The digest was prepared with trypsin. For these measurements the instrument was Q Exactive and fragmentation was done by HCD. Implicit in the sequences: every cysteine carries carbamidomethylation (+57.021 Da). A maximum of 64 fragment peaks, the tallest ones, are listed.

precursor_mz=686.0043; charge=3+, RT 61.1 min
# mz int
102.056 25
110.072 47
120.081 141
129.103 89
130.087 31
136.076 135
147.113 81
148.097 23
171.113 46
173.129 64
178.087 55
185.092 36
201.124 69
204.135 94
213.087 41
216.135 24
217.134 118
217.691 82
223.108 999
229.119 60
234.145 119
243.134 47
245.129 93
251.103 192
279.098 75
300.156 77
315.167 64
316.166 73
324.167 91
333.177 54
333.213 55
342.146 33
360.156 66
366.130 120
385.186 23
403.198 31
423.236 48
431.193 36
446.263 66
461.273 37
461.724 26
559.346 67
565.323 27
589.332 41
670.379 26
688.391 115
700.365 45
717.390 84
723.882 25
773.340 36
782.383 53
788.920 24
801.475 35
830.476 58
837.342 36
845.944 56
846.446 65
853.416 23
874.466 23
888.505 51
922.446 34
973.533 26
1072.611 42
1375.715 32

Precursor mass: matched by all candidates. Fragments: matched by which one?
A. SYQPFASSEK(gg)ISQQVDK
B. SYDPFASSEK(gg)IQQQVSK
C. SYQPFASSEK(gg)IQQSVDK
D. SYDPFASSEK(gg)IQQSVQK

Answer: B

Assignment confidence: 0.99
Annotation: 223.108 is a2, 251.103 is b2, 120.081 is Imm-F, 136.076 is Imm-Y, 366.130 is b3, 234.145 is y2, 217.134 is internal PF-CO, 245.129 is internal PF, 129.103 is y1-H2O, 717.390 is y6, 147.113 is y1, 279.098 is internal YD, 316.166 is internal PFA, 360.156 is internal DPF, 846.446 is y14 2+ isotope, 315.167 is internal QVS, 830.476 is y7, 845.944 is y14 2+, 333.213 is y3, 700.365 is y6-NH3, 1072.611 is y8, 589.332 is y5, 213.087 is internal DP, 461.273 is y4, 837.342 is b8-H2O, 185.092 is internal DP-CO, 431.193 is internal DPFA, 1375.715 is y11, 403.198 is internal PFAS, 130.087 is y1-NH3, 723.882 is y12 2+, 102.056 is Imm-E, 216.135 is y2-H2O, 385.186 is internal QQQ